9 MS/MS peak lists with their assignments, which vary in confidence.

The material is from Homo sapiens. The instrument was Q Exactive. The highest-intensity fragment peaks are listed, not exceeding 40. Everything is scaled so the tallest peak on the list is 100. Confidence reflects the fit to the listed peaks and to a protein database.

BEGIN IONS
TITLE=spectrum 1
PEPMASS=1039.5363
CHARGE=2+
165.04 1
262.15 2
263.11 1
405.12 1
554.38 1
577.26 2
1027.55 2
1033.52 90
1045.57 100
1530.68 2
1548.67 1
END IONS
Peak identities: -
Best candidate: no reliable match

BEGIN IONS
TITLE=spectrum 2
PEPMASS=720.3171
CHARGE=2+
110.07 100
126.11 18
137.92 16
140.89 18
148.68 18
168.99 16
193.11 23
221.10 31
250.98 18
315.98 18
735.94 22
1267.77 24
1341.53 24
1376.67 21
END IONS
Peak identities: -
Best candidate: none found

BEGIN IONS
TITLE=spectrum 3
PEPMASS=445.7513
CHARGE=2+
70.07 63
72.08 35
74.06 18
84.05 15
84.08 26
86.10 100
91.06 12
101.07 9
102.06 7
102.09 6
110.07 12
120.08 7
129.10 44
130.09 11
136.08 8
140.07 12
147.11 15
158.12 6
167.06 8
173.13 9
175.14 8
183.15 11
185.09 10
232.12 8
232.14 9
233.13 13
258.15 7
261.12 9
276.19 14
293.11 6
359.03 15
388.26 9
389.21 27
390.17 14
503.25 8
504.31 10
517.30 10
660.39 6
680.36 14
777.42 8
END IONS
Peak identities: -
Best candidate: not identified

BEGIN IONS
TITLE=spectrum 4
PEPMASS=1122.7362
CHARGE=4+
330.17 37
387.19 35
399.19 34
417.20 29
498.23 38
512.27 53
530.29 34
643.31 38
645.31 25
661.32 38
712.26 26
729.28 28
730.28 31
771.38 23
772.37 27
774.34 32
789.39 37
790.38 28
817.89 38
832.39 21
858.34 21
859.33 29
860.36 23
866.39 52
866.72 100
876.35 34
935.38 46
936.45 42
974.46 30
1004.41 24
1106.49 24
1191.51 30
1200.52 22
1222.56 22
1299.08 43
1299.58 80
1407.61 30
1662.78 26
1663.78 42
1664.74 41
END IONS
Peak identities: -
Best candidate: no reliable match

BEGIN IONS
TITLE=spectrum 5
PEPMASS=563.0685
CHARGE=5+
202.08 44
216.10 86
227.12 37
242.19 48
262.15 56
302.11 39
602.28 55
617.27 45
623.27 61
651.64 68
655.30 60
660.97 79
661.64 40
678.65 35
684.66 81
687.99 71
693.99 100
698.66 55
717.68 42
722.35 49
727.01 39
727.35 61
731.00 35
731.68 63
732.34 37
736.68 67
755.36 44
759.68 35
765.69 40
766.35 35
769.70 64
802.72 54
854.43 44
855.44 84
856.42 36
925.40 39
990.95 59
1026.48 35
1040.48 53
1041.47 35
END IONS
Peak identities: -
Best candidate: no reliable match

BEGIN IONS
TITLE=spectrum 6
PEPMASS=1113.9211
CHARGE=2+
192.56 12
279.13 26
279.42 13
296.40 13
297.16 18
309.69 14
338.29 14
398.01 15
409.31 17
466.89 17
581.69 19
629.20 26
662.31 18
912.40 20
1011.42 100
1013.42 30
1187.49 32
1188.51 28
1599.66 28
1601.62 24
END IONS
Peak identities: -
Best candidate: unidentified

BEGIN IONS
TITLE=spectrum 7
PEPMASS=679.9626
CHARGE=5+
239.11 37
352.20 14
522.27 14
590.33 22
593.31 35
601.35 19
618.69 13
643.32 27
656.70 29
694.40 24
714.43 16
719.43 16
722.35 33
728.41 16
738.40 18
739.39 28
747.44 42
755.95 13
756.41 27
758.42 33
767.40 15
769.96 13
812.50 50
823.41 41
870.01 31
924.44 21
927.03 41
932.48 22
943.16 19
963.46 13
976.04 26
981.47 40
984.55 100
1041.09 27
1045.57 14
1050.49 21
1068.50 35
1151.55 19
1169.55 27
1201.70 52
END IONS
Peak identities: -
Best candidate: unidentified

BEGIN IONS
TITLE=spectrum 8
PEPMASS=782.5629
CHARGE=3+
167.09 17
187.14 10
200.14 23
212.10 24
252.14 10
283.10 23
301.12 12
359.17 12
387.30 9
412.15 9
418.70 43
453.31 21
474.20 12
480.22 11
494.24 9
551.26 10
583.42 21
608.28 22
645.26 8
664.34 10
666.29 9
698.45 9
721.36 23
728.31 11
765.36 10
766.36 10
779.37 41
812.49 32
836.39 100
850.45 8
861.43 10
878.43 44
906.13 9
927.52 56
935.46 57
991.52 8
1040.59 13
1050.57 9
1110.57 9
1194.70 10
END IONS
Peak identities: -
Best candidate: unknown

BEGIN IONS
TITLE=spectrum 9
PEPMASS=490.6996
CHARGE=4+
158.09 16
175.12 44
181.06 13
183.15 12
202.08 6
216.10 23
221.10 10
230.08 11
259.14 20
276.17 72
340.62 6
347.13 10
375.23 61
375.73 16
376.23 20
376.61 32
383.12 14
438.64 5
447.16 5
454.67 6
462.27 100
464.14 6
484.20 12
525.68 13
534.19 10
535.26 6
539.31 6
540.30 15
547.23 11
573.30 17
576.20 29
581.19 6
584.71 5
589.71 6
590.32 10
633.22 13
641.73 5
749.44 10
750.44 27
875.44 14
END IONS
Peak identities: -
Best candidate: no confident match